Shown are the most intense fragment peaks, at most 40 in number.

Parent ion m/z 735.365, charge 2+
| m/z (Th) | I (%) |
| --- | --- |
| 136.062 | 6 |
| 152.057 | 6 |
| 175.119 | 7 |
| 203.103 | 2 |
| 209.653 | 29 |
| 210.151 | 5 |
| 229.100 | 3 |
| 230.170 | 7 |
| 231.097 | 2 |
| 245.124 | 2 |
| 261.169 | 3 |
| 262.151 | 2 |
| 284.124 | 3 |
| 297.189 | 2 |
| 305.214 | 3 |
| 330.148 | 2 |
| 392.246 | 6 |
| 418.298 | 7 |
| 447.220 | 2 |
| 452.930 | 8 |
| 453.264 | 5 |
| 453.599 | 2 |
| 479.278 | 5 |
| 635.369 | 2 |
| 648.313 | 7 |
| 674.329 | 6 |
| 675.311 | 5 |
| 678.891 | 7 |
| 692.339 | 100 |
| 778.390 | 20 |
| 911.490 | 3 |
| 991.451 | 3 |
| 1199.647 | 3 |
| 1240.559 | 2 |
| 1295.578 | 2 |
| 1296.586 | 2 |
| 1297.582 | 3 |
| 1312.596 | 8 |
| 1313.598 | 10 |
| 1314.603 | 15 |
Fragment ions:
y1 +R: 175.119
y2 +S: 262.151
y6: 692.339
y9 +PSD: 991.451
b1 +[TMTpro]-S: 392.246
b2 +S: 479.278
b5 +PSD: 778.390
y2-NH3: 245.124
y4-NH3: 447.220
y6-H2O: 674.329
y6-NH3: 675.311
int TT: 203.103
int PM: 229.100
int PMT: 330.148
tag ion: 305.214
Peptide candidates: {"[TMTpro]-SSPSDPMTTSR": "almost certain, 99%"}
Mods: a TMTpro tag on the N-terminus; Theoretical neutral mass: 1468.7152 Da; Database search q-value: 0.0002; Residues whose order the peaks leave open: P3-D5, P6-T9

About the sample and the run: The sample was prepared from Homo sapiens. The enzyme used for digestion was trypsin. Recorded with HCD fragmentation (instrument: Orbitrap Exploris 480).